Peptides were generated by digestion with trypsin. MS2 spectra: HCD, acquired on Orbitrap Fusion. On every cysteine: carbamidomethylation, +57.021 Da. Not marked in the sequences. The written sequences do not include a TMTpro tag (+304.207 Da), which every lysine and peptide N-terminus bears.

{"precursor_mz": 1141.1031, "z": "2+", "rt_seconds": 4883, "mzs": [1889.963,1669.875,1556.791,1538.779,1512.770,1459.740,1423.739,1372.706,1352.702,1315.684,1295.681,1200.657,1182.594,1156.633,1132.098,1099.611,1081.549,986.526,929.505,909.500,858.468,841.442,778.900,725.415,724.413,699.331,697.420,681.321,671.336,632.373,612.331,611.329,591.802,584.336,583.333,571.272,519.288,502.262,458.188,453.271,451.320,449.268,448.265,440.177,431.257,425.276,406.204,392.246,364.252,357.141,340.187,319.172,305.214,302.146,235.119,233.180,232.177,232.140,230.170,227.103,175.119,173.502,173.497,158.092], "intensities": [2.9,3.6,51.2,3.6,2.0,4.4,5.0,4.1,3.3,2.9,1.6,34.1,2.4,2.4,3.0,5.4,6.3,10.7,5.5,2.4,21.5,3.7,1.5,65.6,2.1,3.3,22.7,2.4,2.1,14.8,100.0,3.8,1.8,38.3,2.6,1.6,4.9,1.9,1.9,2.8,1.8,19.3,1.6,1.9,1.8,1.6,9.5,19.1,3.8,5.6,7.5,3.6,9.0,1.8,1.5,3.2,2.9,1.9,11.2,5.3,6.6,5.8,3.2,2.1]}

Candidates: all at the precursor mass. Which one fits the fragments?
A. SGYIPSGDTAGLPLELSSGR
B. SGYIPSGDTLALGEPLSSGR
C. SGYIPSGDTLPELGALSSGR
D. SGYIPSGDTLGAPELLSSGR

Answer: D
b and y ions matched: 23 for A, 23 for B, 23 for C and 28 for D.

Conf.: high
Ions assigned:
- 158.092: y1-NH3
- 175.119: y1
- 227.103: int(PE)
- 232.140: y2
- 302.146: y3-NH3
- 305.214: cleaved tag
- 319.172: y3
- 340.187: int(PEL)
- 357.141: int(PSGD)
- 364.252: a1
- 392.246: b1
- 406.204: y4
- 431.257: b2-H2O
- 449.268: b2
- 453.271: int(PELL)
- 458.188: int(PSGDT)
- 502.262: y5-NH3
- 519.288: y5
- 571.272: int(PSGDTL)
- 584.336: a3
- 612.331: b3
- 632.373: y6
- 697.420: a4
- 725.415: b4
- 778.900: y16²⁺
- 841.442: y8-NH3
- 858.468: y8
- 909.500: b6
- 929.505: y9
- 986.526: y10
- 1081.549: b8
- 1099.611: y11
- 1132.098: parent-H2O²⁺
- 1182.594: b9
- 1200.657: y12
- 1295.681: b10
- 1315.684: y13
- 1352.702: b11
- 1372.706: y14
- 1423.739: b12
- 1459.740: y15
- 1538.779: y16-H2O
- 1556.791: y16
- 1669.875: y17
- 1889.963: y19